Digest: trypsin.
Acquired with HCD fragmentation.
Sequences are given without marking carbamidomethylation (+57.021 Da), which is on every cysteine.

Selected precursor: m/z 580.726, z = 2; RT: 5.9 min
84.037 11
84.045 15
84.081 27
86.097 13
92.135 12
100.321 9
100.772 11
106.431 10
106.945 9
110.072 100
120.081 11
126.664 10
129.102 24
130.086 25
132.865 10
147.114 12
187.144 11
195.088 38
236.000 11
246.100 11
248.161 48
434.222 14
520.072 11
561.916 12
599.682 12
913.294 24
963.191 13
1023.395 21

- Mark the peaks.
  y1 147.114
y2 248.161
y4 434.222
y9 1023.395
b2 195.088
b8 913.294
y1-H2O 129.102
y1-NH3 130.086
Imm-E-H2O 84.045
Imm-K-NH3 84.081
Imm-H 110.072

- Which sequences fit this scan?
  {"HGCCPDGETK": "almost certain"}